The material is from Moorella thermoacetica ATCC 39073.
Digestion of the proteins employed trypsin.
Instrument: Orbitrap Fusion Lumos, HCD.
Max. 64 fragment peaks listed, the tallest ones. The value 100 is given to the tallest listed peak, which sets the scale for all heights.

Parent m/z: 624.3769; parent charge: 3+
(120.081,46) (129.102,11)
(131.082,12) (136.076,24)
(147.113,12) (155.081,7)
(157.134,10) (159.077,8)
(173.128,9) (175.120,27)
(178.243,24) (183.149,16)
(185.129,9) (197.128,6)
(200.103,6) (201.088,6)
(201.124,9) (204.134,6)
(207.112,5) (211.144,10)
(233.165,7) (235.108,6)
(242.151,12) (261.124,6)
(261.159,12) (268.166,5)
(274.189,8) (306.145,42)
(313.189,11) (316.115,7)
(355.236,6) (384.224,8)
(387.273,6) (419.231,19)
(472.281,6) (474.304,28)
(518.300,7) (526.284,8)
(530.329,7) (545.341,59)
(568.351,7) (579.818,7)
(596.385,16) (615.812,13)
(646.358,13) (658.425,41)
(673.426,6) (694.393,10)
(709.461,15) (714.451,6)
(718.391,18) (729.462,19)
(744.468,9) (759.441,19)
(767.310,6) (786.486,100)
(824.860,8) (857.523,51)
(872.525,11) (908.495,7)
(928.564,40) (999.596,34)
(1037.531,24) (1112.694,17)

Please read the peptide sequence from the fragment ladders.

Precursor neutral mass is 1870.109 Da (m/z 624.3769, charge state 3+).

y series (read from the C-terminus; start 19.018, water plus a proton):
y1 175.120: +156.102 = R
y2 274.189: +99.069 = V
y3 387.273: +113.084 = L/I
y4 474.304: +87.031 = S
y5 545.341: +71.037 = A
y6 658.425: +113.084 = L/I
y7 729.462: +71.037 = A
y8 786.486: +57.024 = G
y9 857.523: +71.037 = A
y10 928.564: +71.041 = A
y11 999.596: +71.032 = A
y12 1112.694: +113.098 = L/I
Delta mass, final y ion to intact peptide (MH+): 758.42 = an unread stretch

From a start of one proton (1.007), the b ions read from the N-terminal end:
b2 159.077: +158.070 = a gap (could be A + S, or G + T, in either order)
b3 306.145: +147.068 = F
b4 419.231: +113.086 = L/I
b5 518.300: +99.069 = V
b? 646.358: +128.058 = a gap (could be Q, or A + G, in either order)
b? 759.441: +113.083 = L/I
b? 872.525: +113.084 = L/I

Sequence with mass gaps: [158.070]FLV[128.058]LLAAAGALASLVR. L = Leu or Ile.

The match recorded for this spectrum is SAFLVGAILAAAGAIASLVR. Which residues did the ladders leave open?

SA weighs 158.069, for the gap of 158.070.
GA weighs 128.059, for the gap of 128.058.
Total: 1870.104 Da calculated, 1870.109 Da from the precursor.

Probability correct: 0.99
What each peak is: y1 +R (175.120), y2 +V (274.189), y3 +L (387.273), y4 +S (474.304), y5 +A (545.341), y6 +I (658.425), y7 +A (729.462), y8 +G (786.486), y9 +A (857.523), y10 +A (928.564), y11 +A (999.596), y12 +L (1112.694), b2 +SA (159.077), b3 +F (306.145), b4 +L (419.231), b5 +V (518.300), b7 +GA (646.358), b8 +I (759.441), b9 +L (872.525), a2 (131.082), internal AI-CO (157.134), internal SL-CO (173.128), internal AI (185.129), internal AAG (200.103), internal SL (201.124), internal FL-CO (233.165), internal GAI (242.151), internal FL (261.159), internal AGAI (313.189), internal GAIL (355.236), imm(F) (120.081)